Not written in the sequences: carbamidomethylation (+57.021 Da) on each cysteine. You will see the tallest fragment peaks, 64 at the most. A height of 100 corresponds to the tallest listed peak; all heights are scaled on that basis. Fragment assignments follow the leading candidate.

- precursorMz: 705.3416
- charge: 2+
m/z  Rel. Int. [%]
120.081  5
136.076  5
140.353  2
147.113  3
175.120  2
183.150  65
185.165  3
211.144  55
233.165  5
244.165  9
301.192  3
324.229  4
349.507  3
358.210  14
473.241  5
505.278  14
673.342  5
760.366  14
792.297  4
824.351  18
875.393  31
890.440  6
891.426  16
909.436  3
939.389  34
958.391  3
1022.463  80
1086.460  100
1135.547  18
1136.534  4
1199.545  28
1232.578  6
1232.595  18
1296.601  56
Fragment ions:
m/z 147.113: y1 +K
m/z 244.165: y2 +P
m/z 301.192: y3 +G
m/z 358.210: y4 +G
m/z 505.278: y5 +F
m/z 939.389: y9
m/z 1086.460: y10 +F
m/z 1199.545: y11 +I
m/z 1296.601: y12 +P
m/z 211.144: b2 +IP
m/z 324.229: b3 +I
m/z 760.366: y8-CH4SO
m/z 875.393: y9-CH4SO
m/z 1022.463: y10-CH4SO
m/z 1135.547: y11-CH4SO
m/z 1232.595: y12-CH4SO
m/z 183.150: a2
m/z 673.342: p-CH4SO^2
m/z 473.241: internal-PIFN[Deamidated]
m/z 120.081: imm(F)
Leading candidate: IPIFN[Deamidated]GM[Oxidation]DFGGPK
Reliability: 99%
Lower-ranked matches: none
Modifications: deamidation on N5 and oxidation on M7
Formula: C65H96N14O19S
Monoisotopic mass: 1408.6697 Da
Precursor mass error: -0.7 ppm
Intensity explained: 88%
Bond coverage: 9 of 12
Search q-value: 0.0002
Species: Trichoplusia ni
Observed mass: 1408.669 Da

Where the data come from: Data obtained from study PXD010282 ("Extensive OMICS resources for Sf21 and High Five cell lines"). Species in the dataset: Spodoptera frugiperda and Trichoplusia ni. Experimental condition: strain: High Five; material: cells; extract: tryptic peptides, high pH reversed-phase prefractionated; method: MaxQuant Andromeda peak list, HCD FTMS. Protease: trypsin. Note that fragments of known charge are reported as if singly charged.